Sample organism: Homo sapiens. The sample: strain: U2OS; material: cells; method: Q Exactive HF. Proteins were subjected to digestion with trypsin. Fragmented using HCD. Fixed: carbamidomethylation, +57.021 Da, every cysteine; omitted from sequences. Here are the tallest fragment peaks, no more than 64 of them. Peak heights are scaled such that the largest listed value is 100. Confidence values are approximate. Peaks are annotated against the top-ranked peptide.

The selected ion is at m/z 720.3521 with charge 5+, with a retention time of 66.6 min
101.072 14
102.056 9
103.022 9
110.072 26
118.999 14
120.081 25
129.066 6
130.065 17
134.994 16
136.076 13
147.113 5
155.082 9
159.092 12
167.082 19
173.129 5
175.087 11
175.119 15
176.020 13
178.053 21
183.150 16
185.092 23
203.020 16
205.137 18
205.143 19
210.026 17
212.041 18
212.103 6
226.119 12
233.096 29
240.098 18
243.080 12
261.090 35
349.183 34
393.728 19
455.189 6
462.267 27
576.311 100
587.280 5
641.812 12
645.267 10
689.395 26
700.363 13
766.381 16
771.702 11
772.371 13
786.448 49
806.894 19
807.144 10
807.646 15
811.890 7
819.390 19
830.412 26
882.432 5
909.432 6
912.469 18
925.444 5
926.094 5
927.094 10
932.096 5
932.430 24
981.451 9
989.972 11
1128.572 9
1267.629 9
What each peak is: 175.119 is y1 +R, 349.183 is y3 +SS, 462.267 is y4 +L, 576.311 is y5 +N, 689.395 is y6 +L, 786.448 is y7 +P, 393.728 is y7 2+, 766.381 is y13 2+, 830.412 is y15 2+ +GA, 771.702 is y21 3+, 261.090 is b2 +EM, 243.080 is b2-H2O, 1267.629 is b12-H2O, 819.390 is b16-H2O 2+, 102.056 is a1, 233.096 is a2, 101.072 is int GA-CO, 129.066 is int GA, 155.082 is int PG, 167.082 is int PS-H2O, 185.092 is int PS, 226.119 is int PGA, 645.267 is int PREDM(+15.99), 110.072 is Imm-H, 159.092 is Imm-W
Likeliest peptide: EMLPGALHGELHPSEGPWGAPREDM(+15.99)TPLNLSSR (fairly high, 90%)
Theoretical neutral mass: 3596.7140 Da | From protein: Protein Wiz (WIZ, O95785) | Residues: 1188-1220 | Species: Homo sapiens | Residues whose order the peaks leave open: E1-M2, L3-H12, P13-W18, G19-A20, P21-T26